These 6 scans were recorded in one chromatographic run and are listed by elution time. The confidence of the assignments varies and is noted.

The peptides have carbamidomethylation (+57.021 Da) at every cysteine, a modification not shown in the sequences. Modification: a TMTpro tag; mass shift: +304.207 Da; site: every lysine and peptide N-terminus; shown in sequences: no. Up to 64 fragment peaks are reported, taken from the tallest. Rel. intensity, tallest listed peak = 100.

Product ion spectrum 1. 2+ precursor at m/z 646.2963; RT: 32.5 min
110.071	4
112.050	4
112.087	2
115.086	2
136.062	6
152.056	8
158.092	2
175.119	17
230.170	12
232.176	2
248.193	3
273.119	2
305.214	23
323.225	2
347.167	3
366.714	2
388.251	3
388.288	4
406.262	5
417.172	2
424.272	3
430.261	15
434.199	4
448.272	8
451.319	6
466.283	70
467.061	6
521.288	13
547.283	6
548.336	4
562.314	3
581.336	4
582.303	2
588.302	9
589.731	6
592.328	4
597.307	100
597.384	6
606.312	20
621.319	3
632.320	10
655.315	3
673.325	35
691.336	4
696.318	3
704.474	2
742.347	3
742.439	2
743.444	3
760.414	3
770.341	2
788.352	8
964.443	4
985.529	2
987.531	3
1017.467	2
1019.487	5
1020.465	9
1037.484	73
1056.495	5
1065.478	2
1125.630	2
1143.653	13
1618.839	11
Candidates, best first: {"TDGS[Phospho]ISGDR": "near certain"}
Intensity explained: 38%
Ion assignments:
prec-H3PO4 2+ 597.307
y7-H3PO4 673.325
cleaved tag 305.214
y1 175.119
b2 521.288
y8-H3PO4 788.352
y5 547.283
b1 406.262
b8-H3PO4 1019.487
y4 434.199
b5-H3PO4 760.414
y3 347.167
y1-NH3 158.092
y2-NH3 273.119
y4-NH3 417.172
Imm-R-NH3 112.087

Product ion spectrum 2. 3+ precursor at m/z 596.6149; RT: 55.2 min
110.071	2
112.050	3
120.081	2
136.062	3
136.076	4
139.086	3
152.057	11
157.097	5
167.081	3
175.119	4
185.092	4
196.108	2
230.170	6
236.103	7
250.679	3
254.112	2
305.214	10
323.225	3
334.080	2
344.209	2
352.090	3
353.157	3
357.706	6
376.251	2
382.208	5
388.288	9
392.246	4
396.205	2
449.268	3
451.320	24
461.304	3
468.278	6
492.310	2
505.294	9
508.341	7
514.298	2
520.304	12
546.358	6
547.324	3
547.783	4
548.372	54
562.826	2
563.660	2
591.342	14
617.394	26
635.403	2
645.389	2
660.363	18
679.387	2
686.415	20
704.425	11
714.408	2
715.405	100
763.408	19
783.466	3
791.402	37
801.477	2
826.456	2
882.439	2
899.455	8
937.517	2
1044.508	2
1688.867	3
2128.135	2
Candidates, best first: {"SGAAS[Phospho]MPS[Phospho]SPK": "toss-up", "SGAAS[Phospho]MPSS[Phospho]PK": "toss-up"}
Ion assignments for the leading candidate:
y2 548.372
b6-H3PO4 791.402
y3-H2O 617.394
y1 451.320
b5-H3PO4 660.363
b4 591.342
b3 520.304
y4-H3PO4 704.425
cleaved tag 305.214
y5 899.455
internal SP-CO 157.097
internal SP 185.092
b1 392.246
b2 449.268
internal SP-H2O 167.081
internal PS[Phospho]S 352.090
a3 492.310
y3 635.403
y5-H3PO4 801.477
internal PS[Phospho]S-H2O 334.080

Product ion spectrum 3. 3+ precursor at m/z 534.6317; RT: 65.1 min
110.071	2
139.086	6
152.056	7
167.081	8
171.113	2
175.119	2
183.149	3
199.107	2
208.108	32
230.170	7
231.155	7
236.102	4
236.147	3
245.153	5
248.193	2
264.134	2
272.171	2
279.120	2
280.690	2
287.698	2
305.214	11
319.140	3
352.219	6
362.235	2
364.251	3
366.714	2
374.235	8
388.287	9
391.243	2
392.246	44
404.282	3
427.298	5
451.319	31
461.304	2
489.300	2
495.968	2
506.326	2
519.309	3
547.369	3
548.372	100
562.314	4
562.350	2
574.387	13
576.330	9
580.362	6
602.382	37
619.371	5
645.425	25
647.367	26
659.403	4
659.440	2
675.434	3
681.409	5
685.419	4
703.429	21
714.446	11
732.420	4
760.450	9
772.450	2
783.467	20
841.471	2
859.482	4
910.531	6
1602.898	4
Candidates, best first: {"SPITSS[Phospho]PPK": "very likely", "SPITS[Phospho]SPPK": "long shot"}
Intensity explained: 55%
Ion assignments for the leading candidate:
y2 548.372
b1 392.246
b3 602.382
y1 451.319
y3 645.425
b4 703.429
a3 574.387
y4-H3PO4 714.446
cleaved tag 305.214
b4-H2O 685.419
b6-H3PO4 859.482
a1 364.251
a4 675.434
b5-H2O 772.450
a2 461.304
b2 489.300

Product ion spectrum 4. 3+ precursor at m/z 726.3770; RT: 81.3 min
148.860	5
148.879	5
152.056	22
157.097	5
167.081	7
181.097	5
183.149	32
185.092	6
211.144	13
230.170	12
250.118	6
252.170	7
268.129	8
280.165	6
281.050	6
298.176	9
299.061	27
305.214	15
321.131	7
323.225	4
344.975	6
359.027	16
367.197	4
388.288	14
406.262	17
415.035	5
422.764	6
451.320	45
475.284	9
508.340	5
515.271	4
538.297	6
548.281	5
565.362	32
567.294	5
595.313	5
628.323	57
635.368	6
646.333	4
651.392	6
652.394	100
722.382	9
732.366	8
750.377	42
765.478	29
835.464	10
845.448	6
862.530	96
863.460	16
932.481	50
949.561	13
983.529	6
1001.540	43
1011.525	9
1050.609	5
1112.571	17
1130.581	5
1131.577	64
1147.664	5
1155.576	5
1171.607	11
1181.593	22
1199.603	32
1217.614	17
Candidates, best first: {"TCPSLS[Phospho]PTSPLSNK": "near certain"}
Intensity explained: 58%
Ion assignments:
y3 652.394
y5 862.530
b6-H3PO4 932.481
y1 451.320
b4 750.377
internal PL-CO 183.149
y2 565.362
y4 765.478
b1 406.262
b9-H3PO4 1217.614
b5 863.460
cleaved tag 305.214
internal PL 211.144
y6 949.561
a5 835.464
y6 2+ 475.284
internal PSL 298.176
a4 722.382
b4-H2O 732.366
internal PS-H2O 167.081
a2 538.297
b5-H2O 845.448
y5-H2O 2+ 422.764
y3-NH3 635.368
internal PS 185.092
internal PSL-H2O 280.165
internal PS-CO 157.097
b2-H2O 548.281
b8-H3PO4 1130.581
y8 1147.664
y7 1050.609

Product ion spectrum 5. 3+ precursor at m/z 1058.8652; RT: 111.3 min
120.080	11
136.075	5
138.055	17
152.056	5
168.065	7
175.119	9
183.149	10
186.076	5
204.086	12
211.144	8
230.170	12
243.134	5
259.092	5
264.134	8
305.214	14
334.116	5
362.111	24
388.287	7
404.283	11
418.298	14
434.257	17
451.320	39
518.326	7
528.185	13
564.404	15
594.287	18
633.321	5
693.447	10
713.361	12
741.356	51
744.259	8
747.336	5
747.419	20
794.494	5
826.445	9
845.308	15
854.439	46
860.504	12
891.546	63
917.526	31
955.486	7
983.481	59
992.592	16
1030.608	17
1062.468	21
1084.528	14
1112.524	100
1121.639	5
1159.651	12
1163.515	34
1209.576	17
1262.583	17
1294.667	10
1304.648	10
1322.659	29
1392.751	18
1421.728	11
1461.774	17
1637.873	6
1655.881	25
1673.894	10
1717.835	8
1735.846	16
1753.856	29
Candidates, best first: {"ECFLEEPLVPPS[Phospho]PSSETPTELK": "very likely"}
Intensity explained: 68%
Ion assignments:
b6 1112.524
y5 891.546
b5 983.481
b3 741.356
b4 854.439
y1 451.320
y13 1753.856
b8 1322.659
y13-H3PO4 1655.881
internal PPS[Phospho] 362.111
y10 1392.751
b2 594.287
b7 1209.576
b1 434.257
y11-H3PO4 1461.774
y13-H2O 1735.846
y6 992.592
y2 564.404
a6 1084.528
cleaved tag 305.214
a3 713.361
Imm-F 120.080
b9 1421.728
y3 693.447
a8 1294.667
internal PL-CO 183.149
b8-H2O 1304.648
a4 826.445
internal PL 211.144
a5 955.486
internal EE 259.092
y4 794.494
internal LE 243.134
y7 1121.639

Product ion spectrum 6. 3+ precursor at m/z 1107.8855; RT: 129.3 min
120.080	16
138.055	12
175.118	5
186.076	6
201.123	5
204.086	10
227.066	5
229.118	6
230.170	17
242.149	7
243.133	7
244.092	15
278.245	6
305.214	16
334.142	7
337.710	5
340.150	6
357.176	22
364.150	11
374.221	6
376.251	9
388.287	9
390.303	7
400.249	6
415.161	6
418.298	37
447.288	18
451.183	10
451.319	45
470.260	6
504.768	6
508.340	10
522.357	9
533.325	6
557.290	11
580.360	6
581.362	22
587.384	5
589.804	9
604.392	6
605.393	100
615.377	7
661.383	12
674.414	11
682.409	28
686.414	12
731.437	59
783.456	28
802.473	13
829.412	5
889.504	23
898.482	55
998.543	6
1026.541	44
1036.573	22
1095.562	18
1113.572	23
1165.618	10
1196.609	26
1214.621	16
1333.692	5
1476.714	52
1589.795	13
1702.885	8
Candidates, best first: {"LYTTDQSTFDILQDLEFSAGS[Phospho]PGK": "near certain"}
Intensity explained: 79%
Ion assignments:
y3 605.393
y5-H3PO4 731.437
b5 898.482
b10 1476.714
y1 451.319
b6 1026.541
b1 418.298
b4 783.456
b3 682.409
b8-H2O 1196.609
b7 1113.572
y7-H3PO4 889.504
b2 581.362
y8-H3PO4 1036.573
internal LQD 357.176
b7-H2O 1095.562
cleaved tag 305.214
b8 1214.621
Imm-F 120.080
internal DQ 244.092
y6-H3PO4 802.473
b11 1589.795
y4-H3PO4 674.414
internal TFD 364.150
y9-H3PO4 1165.618
y2 508.340
internal STFD 451.183
b12 1702.885
internal LQ 242.149
internal LE 243.133
a1 390.303
internal DILQ 470.260
a6 998.543
internal DI 229.118
internal DI-CO 201.123
y5 829.412
y4-H3PO4 2+ 337.710
y3-H2O 587.384

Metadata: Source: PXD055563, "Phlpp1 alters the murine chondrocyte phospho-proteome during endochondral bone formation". Species of origin: Mus musculus. Proteins were proteolysed with trypsin. Acquisition instrument: Orbitrap Fusion Lumos.